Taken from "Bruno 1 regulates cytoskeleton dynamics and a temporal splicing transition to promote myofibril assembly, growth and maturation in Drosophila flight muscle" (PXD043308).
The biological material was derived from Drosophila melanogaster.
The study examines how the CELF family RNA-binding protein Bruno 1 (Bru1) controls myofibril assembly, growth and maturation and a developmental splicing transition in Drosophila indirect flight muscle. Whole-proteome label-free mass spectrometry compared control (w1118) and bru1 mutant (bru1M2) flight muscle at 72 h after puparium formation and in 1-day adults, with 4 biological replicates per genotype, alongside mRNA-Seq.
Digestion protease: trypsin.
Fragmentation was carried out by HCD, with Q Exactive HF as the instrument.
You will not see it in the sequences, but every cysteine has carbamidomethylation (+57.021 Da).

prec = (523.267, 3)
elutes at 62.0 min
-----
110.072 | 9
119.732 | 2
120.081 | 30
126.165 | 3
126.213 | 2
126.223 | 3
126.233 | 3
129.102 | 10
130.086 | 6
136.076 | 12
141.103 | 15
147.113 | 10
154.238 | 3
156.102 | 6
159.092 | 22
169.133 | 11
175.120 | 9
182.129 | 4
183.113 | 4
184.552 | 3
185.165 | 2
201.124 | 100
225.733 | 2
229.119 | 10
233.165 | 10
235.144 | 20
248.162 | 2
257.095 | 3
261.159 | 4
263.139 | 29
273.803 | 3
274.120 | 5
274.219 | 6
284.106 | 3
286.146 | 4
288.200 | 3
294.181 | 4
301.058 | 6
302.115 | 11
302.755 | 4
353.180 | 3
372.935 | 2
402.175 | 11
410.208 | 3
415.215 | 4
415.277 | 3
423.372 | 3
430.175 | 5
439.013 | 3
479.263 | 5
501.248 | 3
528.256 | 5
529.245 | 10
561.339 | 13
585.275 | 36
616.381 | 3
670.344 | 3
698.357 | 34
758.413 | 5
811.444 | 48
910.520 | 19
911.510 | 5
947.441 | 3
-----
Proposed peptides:
  DIGADWVILGHSER: 99%
Elemental formula: C69H106N20O22 | Theoretical neutral mass: 1566.7791 Da | Matched intensity: 51% | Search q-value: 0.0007 | Precursor neutral mass: 1566.779 Da
Peaks accounted for: 175.12 -> y_1+, 528.26 -> y_4+, 585.28 -> y_5+, 698.36 -> y_6+, 811.44 -> y_7+, 910.52 -> y_8+, 670.34 -> y_12++, 229.12 -> b_2+, 201.12 -> a_2+, 274.12 -> int DW-CO, 302.12 -> int DW, 430.18 -> int GADW, 110.07 -> imm. H, 159.09 -> imm. W